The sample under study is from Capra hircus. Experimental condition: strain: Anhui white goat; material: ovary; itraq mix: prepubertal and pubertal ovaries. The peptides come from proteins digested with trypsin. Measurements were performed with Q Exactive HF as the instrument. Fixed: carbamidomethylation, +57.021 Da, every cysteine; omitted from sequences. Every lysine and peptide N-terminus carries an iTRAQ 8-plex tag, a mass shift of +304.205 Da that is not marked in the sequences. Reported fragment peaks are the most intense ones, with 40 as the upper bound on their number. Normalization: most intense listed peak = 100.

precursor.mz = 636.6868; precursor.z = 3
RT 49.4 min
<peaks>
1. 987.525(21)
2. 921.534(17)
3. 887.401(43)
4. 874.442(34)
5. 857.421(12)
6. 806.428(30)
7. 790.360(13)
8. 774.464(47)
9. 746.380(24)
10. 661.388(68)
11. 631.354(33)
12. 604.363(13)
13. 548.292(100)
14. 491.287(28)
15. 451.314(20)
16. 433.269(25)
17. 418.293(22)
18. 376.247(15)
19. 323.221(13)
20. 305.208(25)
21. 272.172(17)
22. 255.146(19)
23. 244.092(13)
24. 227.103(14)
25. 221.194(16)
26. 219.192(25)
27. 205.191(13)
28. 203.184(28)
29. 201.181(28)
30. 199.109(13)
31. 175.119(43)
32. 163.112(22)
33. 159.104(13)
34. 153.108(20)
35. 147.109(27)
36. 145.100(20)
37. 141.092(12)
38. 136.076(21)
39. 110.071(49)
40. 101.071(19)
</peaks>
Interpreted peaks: b2+ = 548.292, b3+ = 661.388, b4+ = 774.464, y1+ = 175.119, y7+ = 874.442, y5+ = 631.354, b1+ = 433.269, y6+ = 746.380, y8+ = 987.525, imm(Q) = 101.071, b5+ = 921.534, internal-QD = 244.092, y7-NH3+ = 857.421
Assignment: QDLLFLQDQQSLR, probability 99%
Formula: C77[13C]7H138N23[15N]O26; Explained intensity: 44%; Bonds covered: 9 of 12; Order not fixed by the main ion series: Q9-L12